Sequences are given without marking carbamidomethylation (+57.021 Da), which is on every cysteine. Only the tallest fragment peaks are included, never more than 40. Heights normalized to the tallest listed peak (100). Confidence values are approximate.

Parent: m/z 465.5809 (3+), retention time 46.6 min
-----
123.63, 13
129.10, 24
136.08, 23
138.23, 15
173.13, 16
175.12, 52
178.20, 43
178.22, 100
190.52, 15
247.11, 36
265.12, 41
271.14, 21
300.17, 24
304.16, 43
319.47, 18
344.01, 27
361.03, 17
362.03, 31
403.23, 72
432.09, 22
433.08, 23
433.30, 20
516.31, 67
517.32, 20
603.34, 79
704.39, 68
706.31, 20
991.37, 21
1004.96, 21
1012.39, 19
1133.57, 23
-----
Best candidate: EYVGK[GG]TSLVER
Probability correct: 99%
Mods: a diglycine remnant of ubiquitin on K5; Elemental formula: C60H99N17O21; Precursor mass error: +0.5 ppm; Share of listed intensity explained: 45%; Backbone bonds with an ion: 6 of 10; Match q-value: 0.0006; Protein: Ras-related protein Rab-24 (RAB24, Q969Q5); Protein positions: 16-26; Observed mass: 1393.721 Da; Order not shown by the fragments: E1-K5
Matched peaks: 175.12 = y1, 304.16 = y2, 403.23 = y3, 516.31 = y4, 603.34 = y5, 704.39 = y6, 265.12 = a2, 300.17 = internal GK[GG], 136.08 = imm Y

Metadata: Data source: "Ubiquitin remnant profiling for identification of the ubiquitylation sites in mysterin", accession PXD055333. Sample species: Homo sapiens. Sample conditions: strain: HEK293T; material: cells; genotype: mysterin RING finger and RZ finger mutant (H4014N/H4509A) overexpression; extract: K-ε-GG ubiquitin remnant peptide enrichment. Enzyme: trypsin. Precursors were fragmented using HCD; instrument: Orbitrap Fusion Lumos.